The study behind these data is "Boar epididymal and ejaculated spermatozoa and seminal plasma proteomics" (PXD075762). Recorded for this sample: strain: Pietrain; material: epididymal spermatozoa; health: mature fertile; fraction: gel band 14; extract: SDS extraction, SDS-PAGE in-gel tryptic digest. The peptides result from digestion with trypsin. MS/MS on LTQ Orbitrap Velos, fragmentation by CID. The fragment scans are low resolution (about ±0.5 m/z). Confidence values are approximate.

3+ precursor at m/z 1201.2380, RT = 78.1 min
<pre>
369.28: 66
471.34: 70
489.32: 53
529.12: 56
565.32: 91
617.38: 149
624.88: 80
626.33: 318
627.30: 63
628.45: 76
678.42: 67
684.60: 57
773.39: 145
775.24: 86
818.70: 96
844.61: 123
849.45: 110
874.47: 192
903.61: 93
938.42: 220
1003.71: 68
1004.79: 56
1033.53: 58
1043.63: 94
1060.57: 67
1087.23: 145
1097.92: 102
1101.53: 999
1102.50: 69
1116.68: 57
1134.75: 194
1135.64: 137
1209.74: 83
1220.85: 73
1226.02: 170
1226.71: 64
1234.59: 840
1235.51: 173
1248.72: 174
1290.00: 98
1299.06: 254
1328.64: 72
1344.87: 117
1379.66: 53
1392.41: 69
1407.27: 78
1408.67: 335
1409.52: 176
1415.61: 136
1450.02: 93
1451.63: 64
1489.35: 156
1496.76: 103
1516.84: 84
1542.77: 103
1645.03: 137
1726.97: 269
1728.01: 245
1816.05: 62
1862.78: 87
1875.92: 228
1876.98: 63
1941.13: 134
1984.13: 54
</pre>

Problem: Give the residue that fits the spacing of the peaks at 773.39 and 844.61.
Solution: The gap comes to 71.22. The residue that fits is alanine (A), residue mass 71.04.

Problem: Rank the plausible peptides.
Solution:
- FLKEPPFFQPPTSPLPQNQC[+57.0215]FPC[+57.0215]AFPC[+57.0215]PPR: 0.90

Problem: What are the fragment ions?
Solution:
- y3, 369.28
- y10 2+, 624.88
- y5, 626.33
- y5 iso1, 627.30
- y6, 773.39
- y7, 844.61
- b16-H2O 2+, 903.61
- y15 2+, 938.42
- b18 2+, 1033.53
- y17 2+, 1043.63
- y18 2+, 1087.23
- b19 2+, 1097.92
- y9, 1101.53
- y9 iso1, 1102.50
- b9-H2O, 1116.68
- b9, 1134.75
- b9 iso1, 1135.64
- y21 2+, 1234.59
- y10, 1248.72
- y22 2+, 1299.06
- b11, 1328.64
- b23 2+, 1379.66
- y11, 1408.67
- y11 iso1, 1409.52
- b24 2+, 1415.61
- b13, 1516.84
- y26 2+, 1542.77
- b15, 1726.97
- y15, 1875.92
- y15 iso1, 1876.98

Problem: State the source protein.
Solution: Uncharacterized protein (A0A8D1L8S2), residues 143 to 172.